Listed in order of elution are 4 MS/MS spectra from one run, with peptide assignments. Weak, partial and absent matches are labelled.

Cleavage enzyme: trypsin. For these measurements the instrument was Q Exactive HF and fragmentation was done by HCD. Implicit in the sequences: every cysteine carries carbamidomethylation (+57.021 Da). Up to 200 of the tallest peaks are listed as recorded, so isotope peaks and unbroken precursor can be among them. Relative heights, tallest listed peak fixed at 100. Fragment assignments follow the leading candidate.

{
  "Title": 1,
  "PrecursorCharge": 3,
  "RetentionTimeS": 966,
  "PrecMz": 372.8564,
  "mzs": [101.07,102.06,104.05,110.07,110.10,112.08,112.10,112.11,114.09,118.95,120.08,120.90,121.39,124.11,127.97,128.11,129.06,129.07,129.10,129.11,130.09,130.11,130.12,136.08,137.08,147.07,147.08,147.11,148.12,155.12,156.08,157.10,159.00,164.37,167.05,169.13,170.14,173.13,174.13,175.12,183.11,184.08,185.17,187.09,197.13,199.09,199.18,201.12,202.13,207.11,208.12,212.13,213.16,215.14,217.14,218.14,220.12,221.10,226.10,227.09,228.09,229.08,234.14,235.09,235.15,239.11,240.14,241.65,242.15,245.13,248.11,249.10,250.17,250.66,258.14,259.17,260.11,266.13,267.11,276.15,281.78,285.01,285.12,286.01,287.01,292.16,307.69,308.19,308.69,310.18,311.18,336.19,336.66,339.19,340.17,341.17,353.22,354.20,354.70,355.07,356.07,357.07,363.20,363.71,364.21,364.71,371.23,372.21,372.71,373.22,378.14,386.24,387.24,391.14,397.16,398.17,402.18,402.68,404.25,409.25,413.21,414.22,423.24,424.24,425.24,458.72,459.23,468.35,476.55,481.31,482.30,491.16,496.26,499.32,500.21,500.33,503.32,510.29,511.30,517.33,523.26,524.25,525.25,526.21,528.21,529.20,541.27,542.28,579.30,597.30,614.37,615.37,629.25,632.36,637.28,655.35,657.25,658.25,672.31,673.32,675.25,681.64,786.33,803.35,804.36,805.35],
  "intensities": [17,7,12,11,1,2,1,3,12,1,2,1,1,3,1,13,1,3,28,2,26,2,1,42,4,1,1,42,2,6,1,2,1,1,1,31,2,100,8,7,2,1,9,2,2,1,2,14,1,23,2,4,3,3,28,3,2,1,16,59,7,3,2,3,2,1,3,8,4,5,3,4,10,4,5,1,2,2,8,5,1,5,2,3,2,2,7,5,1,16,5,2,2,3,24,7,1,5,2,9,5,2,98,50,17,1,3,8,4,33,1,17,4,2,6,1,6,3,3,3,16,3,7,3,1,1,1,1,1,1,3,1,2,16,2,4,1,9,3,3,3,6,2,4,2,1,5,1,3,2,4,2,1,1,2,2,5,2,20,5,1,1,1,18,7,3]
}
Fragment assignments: {"147.11": "y1 +K", "276.15": "y2 +E", "413.21": "y3 +H", "207.11": "y3^2", "541.27": "y4 +Q", "672.31": "y5 +M", "336.66": "y5^2", "803.35": "y6 +M", "402.18": "y6^2", "458.72": "y7^2 +I", "201.12": "b2 +TV", "129.10": "y1-H2O", "130.09": "y1-NH3", "258.14": "y2-H2O", "523.26": "y4-H2O", "524.25": "y4-NH3", "786.33": "y6-NH3", "183.11": "b2-H2O", "173.13": "a2", "391.14": "MMQ internal", "397.16": "MQH internal", "526.21": "MQHE internal", "528.21": "MMQH internal", "101.07": "imm(Q)", "102.06": "imm(E)", "104.05": "imm(M)", "110.07": "imm(H)", "130.11": "y1-H2O isotope", "148.12": "y1 isotope", "174.13": "a2 isotope", "202.13": "b2 isotope", "398.17": "MQH internal isotope", "402.68": "y6^2 isotope", "414.22": "y3 isotope", "459.23": "y7^2 isotope", "525.25": "y4-NH3 isotope", "542.28": "y4 isotope", "804.36": "y6 isotope"}
Match: TVIMMQHEK (confidence 0.99)
Mods: none
Backbone bonds with an ion: 7 of 8

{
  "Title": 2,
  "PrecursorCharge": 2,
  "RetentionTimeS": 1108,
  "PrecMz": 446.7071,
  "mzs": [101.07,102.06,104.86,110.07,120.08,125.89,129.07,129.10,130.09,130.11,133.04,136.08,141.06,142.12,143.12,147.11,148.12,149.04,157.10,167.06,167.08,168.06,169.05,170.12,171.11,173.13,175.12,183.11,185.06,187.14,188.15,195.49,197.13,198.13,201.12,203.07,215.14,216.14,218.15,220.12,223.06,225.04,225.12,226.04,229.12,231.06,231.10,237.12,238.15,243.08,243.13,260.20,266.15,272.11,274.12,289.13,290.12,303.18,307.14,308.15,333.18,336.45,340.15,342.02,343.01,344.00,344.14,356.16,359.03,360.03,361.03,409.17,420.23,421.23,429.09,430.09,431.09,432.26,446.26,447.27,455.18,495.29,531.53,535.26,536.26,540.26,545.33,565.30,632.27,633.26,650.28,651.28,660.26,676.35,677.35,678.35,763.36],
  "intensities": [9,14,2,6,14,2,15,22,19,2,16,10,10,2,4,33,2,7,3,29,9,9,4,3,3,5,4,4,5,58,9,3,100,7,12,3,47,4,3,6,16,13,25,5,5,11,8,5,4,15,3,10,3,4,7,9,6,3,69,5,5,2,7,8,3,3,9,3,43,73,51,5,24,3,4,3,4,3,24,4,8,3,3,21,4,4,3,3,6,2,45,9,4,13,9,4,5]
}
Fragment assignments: {"147.11": "y1 +K", "307.14": "y2 +C", "420.23": "y3 +I", "535.26": "y4 +D", "650.28": "y5 +D", "763.36": "y6 +L", "243.13": "b2 +EL", "129.10": "y1-H2O", "130.09": "y1-NH3", "289.13": "y2-H2O", "290.12": "y2-NH3", "632.27": "y5-H2O", "225.12": "b2-H2O", "340.15": "b3-H2O", "455.18": "b4-H2O", "102.06": "a1", "215.14": "a2", "344.14": "LDD internal", "133.04": "imm(C(cam))", "130.11": "y1-H2O isotope", "148.12": "y1 isotope", "216.14": "a2 isotope", "308.15": "y2 isotope", "421.23": "y3 isotope", "536.26": "y4 isotope", "651.28": "y5 isotope"}
Match: ELDDICK (confidence 0.99)
Mods: only the fixed ones
Backbone bonds with an ion: 6 of 6

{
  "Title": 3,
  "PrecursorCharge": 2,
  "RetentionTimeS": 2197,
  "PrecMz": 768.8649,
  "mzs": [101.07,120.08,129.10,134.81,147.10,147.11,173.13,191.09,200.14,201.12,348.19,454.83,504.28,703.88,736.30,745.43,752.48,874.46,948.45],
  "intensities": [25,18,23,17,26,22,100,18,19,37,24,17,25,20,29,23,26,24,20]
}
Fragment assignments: {"147.11": "y1 +K", "348.19": "y3 +NS", "504.28": "y5 +GV", "874.46": "y8 +EIQ", "201.12": "b2 +SL", "129.10": "y1-H2O", "173.13": "a2", "101.07": "imm(Q)"}
Match: SLEDSMEIQGVNSK (confidence 0.90)
Mods: none
Backbone bonds with an ion: 5 of 13

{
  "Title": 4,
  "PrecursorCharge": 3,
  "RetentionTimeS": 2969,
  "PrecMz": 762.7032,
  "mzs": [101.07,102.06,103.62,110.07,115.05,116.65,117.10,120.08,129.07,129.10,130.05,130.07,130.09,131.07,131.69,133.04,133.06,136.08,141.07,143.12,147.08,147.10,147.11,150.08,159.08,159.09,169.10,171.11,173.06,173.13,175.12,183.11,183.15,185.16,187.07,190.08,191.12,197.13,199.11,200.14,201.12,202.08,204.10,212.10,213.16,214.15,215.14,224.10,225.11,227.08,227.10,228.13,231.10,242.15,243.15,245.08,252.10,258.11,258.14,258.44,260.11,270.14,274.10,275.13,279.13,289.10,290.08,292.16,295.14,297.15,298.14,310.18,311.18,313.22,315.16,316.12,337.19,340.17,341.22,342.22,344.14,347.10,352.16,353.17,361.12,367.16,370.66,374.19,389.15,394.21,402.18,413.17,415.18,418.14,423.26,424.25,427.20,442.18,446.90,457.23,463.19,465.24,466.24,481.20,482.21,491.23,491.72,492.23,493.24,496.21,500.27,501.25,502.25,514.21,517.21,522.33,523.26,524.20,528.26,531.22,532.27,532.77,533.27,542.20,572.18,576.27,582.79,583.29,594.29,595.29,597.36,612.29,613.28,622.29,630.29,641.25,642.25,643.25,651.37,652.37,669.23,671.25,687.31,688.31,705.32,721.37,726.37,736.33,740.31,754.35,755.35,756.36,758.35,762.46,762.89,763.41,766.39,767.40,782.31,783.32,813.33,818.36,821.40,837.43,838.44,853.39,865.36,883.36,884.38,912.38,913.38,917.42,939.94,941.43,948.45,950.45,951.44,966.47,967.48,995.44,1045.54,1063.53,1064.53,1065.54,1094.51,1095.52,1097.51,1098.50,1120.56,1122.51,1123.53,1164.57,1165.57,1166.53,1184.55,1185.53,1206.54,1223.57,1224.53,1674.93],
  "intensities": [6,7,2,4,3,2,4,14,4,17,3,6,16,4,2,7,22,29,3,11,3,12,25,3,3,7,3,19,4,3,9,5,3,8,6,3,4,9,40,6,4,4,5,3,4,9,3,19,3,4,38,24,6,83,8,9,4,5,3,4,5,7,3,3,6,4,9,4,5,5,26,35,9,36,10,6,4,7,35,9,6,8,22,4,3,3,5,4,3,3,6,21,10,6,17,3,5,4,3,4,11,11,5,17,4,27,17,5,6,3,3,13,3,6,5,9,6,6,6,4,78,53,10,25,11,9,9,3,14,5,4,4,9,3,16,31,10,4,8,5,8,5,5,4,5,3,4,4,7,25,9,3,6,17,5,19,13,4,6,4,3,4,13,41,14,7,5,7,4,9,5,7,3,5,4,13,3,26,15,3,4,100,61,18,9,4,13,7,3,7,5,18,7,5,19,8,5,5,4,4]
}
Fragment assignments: {"147.11": "y1 +K", "310.18": "y2 +Y", "423.26": "y3 +L", "522.33": "y4 +V", "651.37": "y5 +E", "766.39": "y6 +D", "837.43": "y7 +A", "966.47": "y8 +E", "1063.53": "y9 +P", "532.27": "y9^2", "1164.57": "y10 +T", "582.79": "y10^2", "129.07": "b2 +AG", "242.15": "b3 +I", "341.22": "b4 +V", "501.25": "b5 +C", "630.29": "b6 +E", "687.31": "b7 +G", "758.35": "b8 +A", "912.38": "b10 +N(-17.03)G", "1223.57": "b13 +PIT", "129.10": "y1-H2O", "130.09": "y1-NH3", "292.16": "y2-H2O", "147.08": "y2-NH3^2", "523.26": "y9-H2O^2", "612.29": "b6-H2O", "1206.54": "b13-NH3", "101.07": "a2", "214.15": "a3", "313.22": "a4", "143.12": "GI-CO internal", "159.08": "EG-CO internal", "171.11": "GI internal", "185.16": "IV-CO internal", "187.07": "EG internal", "197.13": "IT-H2O internal", "199.11": "TP internal", "213.16": "IV internal", "215.14": "IT internal", "227.10": "PE internal", "245.08": "DE internal", "252.10": "N(-17.03)GP internal", "258.11": "EGA internal", "260.11": "VC internal", "290.08": "CE internal", "298.14": "PEA internal", "316.12": "EAD internal", "344.14": "DEV internal", "347.10": "CEG internal", "389.15": "VCE internal", "413.17": "PEAD internal", "415.18": "ADEV internal", "418.14": "CEGA internal", "457.23": "DEVL internal", "542.20": "PEADE internal", "102.06": "imm(E)", "133.04": "imm(C(cam))", "136.08": "imm(Y)", "243.15": "b3 isotope", "311.18": "y2 isotope", "342.22": "b4 isotope", "502.25": "b5 isotope", "532.77": "y9^2 isotope", "533.27": "y9^2 2nd isotope", "583.29": "y10^2 isotope", "652.37": "y5 isotope", "688.31": "b7 isotope", "767.40": "y6 isotope", "838.44": "y7 isotope", "913.38": "b10 isotope", "967.48": "y8 isotope", "1064.53": "y9 isotope", "1065.54": "y9 2nd isotope", "1165.57": "y10 isotope"}
Match: AGIVCEGAN(-17.03)GPITPEADEVLYK (confidence 0.70)